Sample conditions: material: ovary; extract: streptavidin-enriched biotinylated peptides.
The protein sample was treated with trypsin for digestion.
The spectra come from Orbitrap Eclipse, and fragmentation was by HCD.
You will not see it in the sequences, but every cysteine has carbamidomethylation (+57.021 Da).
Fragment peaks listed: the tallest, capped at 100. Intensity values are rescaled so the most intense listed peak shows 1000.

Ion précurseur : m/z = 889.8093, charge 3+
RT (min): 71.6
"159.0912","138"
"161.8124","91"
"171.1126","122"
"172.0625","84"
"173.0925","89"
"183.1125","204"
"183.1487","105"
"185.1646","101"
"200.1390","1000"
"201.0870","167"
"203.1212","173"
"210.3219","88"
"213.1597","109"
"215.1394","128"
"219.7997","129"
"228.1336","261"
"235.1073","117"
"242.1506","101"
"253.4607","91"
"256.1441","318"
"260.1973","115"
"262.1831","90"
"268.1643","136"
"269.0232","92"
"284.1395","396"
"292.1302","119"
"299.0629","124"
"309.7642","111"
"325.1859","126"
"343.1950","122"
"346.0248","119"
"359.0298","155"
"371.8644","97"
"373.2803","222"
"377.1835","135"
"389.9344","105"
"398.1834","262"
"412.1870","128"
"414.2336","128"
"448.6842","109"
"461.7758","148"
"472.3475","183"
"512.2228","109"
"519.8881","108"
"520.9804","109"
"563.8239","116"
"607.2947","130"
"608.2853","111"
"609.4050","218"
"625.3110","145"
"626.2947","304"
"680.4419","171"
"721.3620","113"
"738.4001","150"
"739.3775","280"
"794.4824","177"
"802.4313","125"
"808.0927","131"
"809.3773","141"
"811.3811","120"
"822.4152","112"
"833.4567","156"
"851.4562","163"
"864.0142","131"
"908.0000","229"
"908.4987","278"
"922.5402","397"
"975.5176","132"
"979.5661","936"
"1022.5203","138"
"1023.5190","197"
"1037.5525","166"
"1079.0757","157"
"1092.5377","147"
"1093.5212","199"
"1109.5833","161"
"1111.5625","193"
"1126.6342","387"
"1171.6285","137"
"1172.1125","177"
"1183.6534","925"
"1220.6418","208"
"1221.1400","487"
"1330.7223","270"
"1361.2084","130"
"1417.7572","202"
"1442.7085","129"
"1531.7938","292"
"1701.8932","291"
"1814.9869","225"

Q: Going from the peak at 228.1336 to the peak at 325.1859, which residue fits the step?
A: The interval measures 97.0523 and matches proline (P), residue mass 97.0528.

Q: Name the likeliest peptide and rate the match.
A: NLPWN[Deamidated]GGIIGLNSFGFGGANAHVILK [fairly confident, 90%]

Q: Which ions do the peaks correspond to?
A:
- y2+, 260.1973
- y3+, 373.2803
- y4+, 472.3475
- y5+, 609.4050
- y6+, 680.4419
- y7+, 794.4824
- y9+, 922.5402
- y9++, 461.7758
- y10+, 979.5661
- y11+, 1126.6342
- y11++, 563.8239
- y12+, 1183.6534
- y13+, 1330.7223
- y14+, 1417.7572
- y15+, 1531.7938
- y17+, 1701.8932
- y17++, 851.4562
- y18+, 1814.9869
- y18++, 908.0000
- y22++, 1079.0757
- y23++, 1172.1125
- y24++, 1220.6418
- b2+, 228.1336
- b3+, 325.1859
- b5+, 626.2947
- b10+, 1023.5190
- b5-H2O+, 608.2853
- a2+, 200.1390
- internal GI, 171.1126
- internal VI-CO, 185.1646
- internal VI, 213.1597
- internal SF, 235.1073
- internal PW-CO, 256.1441
- internal PW, 284.1395
- internal SFG, 292.1302
- imm. W, 159.0912
- y18++ 13C, 908.4987
- y24++ 13C, 1221.1400

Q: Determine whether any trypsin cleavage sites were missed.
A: Zero.

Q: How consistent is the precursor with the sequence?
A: Calculated m/z: 889.8062; error: +3.4 ppm.